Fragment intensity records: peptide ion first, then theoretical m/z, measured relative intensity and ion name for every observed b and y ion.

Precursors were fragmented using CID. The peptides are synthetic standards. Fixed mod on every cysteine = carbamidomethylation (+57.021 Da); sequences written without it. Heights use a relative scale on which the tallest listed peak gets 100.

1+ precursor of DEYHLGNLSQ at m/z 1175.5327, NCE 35
518.26(1.0) y5
545.20(25.0) b4
631.34(9.0) y6
658.28(43.0) b5
715.30(13.0) b6
768.40(25.0) y7
829.35(38.0) b7
931.46(44.0) y8
942.43(100.0) b8
1029.46(44.0) b9
1060.51(15.0) y9

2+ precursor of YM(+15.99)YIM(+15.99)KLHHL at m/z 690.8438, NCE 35
269.16(62.5) y2
311.11(37.5) b2
406.22(37.5) y3
474.17(37.5) b3
519.30(12.5) y4
535.79(37.5) y8²⁺
587.25(12.5) b4
609.31(12.5) y9²⁺
625.30(100.0) b9²⁺
647.40(37.5) y5
794.43(50.0) y6
907.52(25.0) y7
975.47(37.5) b7
1070.58(75.0) y8
1112.53(75.0) b8

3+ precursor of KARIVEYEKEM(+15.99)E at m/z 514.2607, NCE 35
148.06(1.0) y1
276.62(5.0) y4²⁺
284.70(2.0) b5²⁺
295.10(2.0) y2
341.14(21.0) y5²⁺
349.22(6.0) b6²⁺
422.67(13.0) y6²⁺
424.14(2.0) y3
430.75(5.0) b7²⁺
469.32(2.0) b4
487.19(100.0) y7²⁺
495.27(4.0) b8²⁺
552.23(10.0) y4
559.32(1.0) b9²⁺
568.39(2.0) b5
623.84(4.0) b10²⁺
671.32(4.0) y10²⁺
681.28(15.0) y5
697.44(20.0) b6
706.84(57.0) y11²⁺
844.34(14.0) y6
973.38(4.0) y7
989.54(1.0) b8

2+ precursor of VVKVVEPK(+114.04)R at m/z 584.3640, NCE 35
175.12(1.0) y1
199.14(2.0) b2
327.24(11.0) b3
327.71(1.0) b6²⁺
426.31(40.0) b4
485.30(100.0) y7²⁺
497.31(2.0) b8²⁺
514.31(38.0) y3
525.38(13.0) b5
534.83(10.0) y8²⁺
643.35(32.0) y4
654.42(15.0) b6
742.42(84.0) y5
841.49(50.0) y6
969.58(7.0) y7
993.61(2.0) b8

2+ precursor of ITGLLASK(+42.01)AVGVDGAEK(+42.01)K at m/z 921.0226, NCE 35
272.16(1.0) b3
317.22(9.0) y2
385.24(3.0) b4
446.26(6.0) y3
498.33(5.0) b5
498.81(1.0) b10²⁺
517.30(4.0) y4
569.37(6.0) b6
574.32(17.0) y5
576.85(1.0) b12²⁺
634.37(2.0) b13²⁺
656.40(3.0) b7
662.88(2.0) b14²⁺
672.36(2.0) y13²⁺
689.35(46.0) y6
698.40(2.0) b15²⁺
728.90(2.0) y14²⁺
762.92(3.0) b16²⁺
785.45(4.0) y15²⁺
788.41(15.0) y7
813.96(8.0) y16²⁺
826.50(21.0) b8
845.44(100.0) y8
847.97(5.0) b17²⁺
864.48(3.0) y17²⁺
897.54(17.0) b9
944.50(27.0) y9
996.61(37.0) b10
1015.54(43.0) y10
1053.63(12.0) b11
1152.70(27.0) b12
1185.65(14.0) y11
1267.73(9.0) b13
1272.68(26.0) y12
1324.75(2.0) b14
1343.72(20.0) y13
1395.78(9.0) b15
1456.80(5.0) y14
1524.83(8.0) b16
1694.93(6.0) b17

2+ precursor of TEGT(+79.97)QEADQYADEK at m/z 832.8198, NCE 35
276.16(21.0) y2
288.12(2.0) b3
391.18(24.0) y3
462.22(39.0) y4
469.13(6.0) b4
470.21(1.0) y8²⁺
534.73(1.0) y9²⁺
597.19(11.0) b5
598.76(5.0) y10²⁺
625.28(58.0) y5
689.26(3.0) y11²⁺
717.77(25.0) y12²⁺
726.23(24.0) b6
753.34(43.0) y6
782.30(3.0) y13²⁺
797.27(22.0) b7
868.37(69.0) y7
912.30(30.0) b8
939.41(100.0) y8
1040.36(9.0) b9
1068.45(62.0) y9
1196.51(14.0) y10
1203.42(6.0) b10
1274.46(7.0) b11
1377.52(4.0) y11
1389.48(18.0) b12
1434.54(10.0) y12
1518.53(5.0) b13

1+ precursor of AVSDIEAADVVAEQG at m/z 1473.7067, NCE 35
486.26(2.0) b5
615.30(4.0) b6
686.34(10.0) b7
757.37(10.0) b8
788.38(4.0) y8
859.42(6.0) y9
872.40(26.0) b9
971.47(85.0) b10
988.46(4.0) y10
1070.54(100.0) b11
1141.57(42.0) b12
1270.62(76.0) b13
1398.67(100.0) b14

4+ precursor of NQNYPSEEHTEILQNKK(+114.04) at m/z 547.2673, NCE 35
243.11(21.0) b2
248.82(2.0) y5³⁺
252.15(1.0) y3²⁺
261.16(4.0) y1
316.18(7.0) y4²⁺
357.15(5.0) b3
372.72(9.0) y5²⁺
389.25(5.0) y2
408.89(1.0) y9³⁺
429.26(3.0) y6²⁺
451.91(5.0) y10³⁺
493.79(6.0) y7²⁺
494.92(2.0) y11³⁺
503.29(42.0) y3
520.22(21.0) b4
523.93(5.0) y12³⁺
550.23(4.0) b9²⁺
556.28(17.0) y13³⁺
600.75(3.0) b10²⁺
610.64(40.0) y14³⁺
612.84(6.0) y9²⁺
617.27(6.0) b5
631.35(34.0) y4
642.64(10.0) b16³⁺
648.65(13.0) y15³⁺
665.27(20.0) b11²⁺
677.36(11.0) y10²⁺
691.34(99.0) y16³⁺
704.30(5.0) b6
721.81(100.0) b12²⁺
741.88(3.0) y11²⁺
744.44(5.0) y5
778.35(11.0) b13²⁺
785.40(6.0) y12²⁺
833.92(42.0) y13²⁺
842.38(2.0) b14²⁺
857.52(1.0) y6
915.46(3.0) y14²⁺

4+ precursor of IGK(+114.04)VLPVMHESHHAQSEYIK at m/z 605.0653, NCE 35
260.20(3.0) y2
276.66(2.0) y4²⁺
325.83(2.0) y8³⁺
361.73(5.0) b6²⁺
363.88(2.0) b9³⁺
371.52(3.0) y9³⁺
384.20(2.0) y6²⁺
400.53(3.0) y10³⁺
406.89(1.0) b10³⁺
411.27(5.0) b7²⁺
413.25(41.0) b3
419.72(4.0) y7²⁺
423.26(8.0) y3
435.90(1.0) b11³⁺
443.55(1.0) y11³⁺
476.79(4.0) b8²⁺
481.59(3.0) b12³⁺
488.25(41.0) y8²⁺
489.23(34.0) y12³⁺
512.32(28.0) b4
527.28(18.0) b13³⁺
532.91(20.0) y13³⁺
545.32(7.0) b9²⁺
550.96(22.0) b14³⁺
552.30(12.0) y4
556.78(14.0) y9²⁺
565.94(6.0) y14³⁺
593.64(21.0) b15³⁺
598.29(77.0) y15³⁺
600.29(1.0) y10²⁺
609.84(1.0) b10²⁺
622.65(3.0) b16³⁺
625.40(18.0) b5
635.98(68.0) y16³⁺
639.33(9.0) y5
653.35(2.0) b11²⁺
664.82(14.0) y11²⁺
665.67(30.0) b17³⁺
669.00(87.0) y17³⁺
720.02(28.0) b18³⁺
722.46(31.0) b6
733.34(37.0) y12²⁺
749.72(68.0) y18³⁺
757.72(12.0) b19³⁺
767.39(25.0) y6
768.72(100.0) y19³⁺
790.41(13.0) b13²⁺
798.86(46.0) y13²⁺
821.52(13.0) b7
825.93(5.0) b14²⁺
838.43(20.0) y7
848.40(14.0) y14²⁺
889.96(5.0) b15²⁺
896.93(58.0) y15²⁺
933.48(1.0) b16²⁺
952.56(7.0) b8
953.47(22.0) y16²⁺
975.49(6.0) y8
998.00(4.0) b17²⁺
1003.00(13.0) y17²⁺
1079.53(2.0) b18²⁺
1199.58(1.0) y10

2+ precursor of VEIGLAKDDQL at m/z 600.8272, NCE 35
229.12(50.0) b2
260.16(5.0) y2
342.20(20.0) b3
356.22(7.0) b7²⁺
375.19(2.0) y3
399.22(20.0) b4
401.72(1.0) y7²⁺
430.23(3.0) y8²⁺
471.25(9.0) b9²⁺
486.77(72.0) y9²⁺
490.21(6.0) y4
512.31(41.0) b5
535.28(100.0) b10²⁺
551.29(4.0) y10²⁺
583.34(53.0) b6
618.31(30.0) y5
689.35(77.0) y6
711.44(9.0) b7
802.43(16.0) y7
826.47(6.0) b8
859.45(67.0) y8
941.49(18.0) b9
972.54(69.0) y9
1069.55(13.0) b10
1101.58(2.0) y10

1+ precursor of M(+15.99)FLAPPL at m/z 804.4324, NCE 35
229.15(3.0) y2
295.11(2.0) b2
326.21(100.0) y3
397.24(7.0) y4
408.20(7.0) b3
479.23(10.0) b4
576.29(4.0) b5
673.34(1.0) b6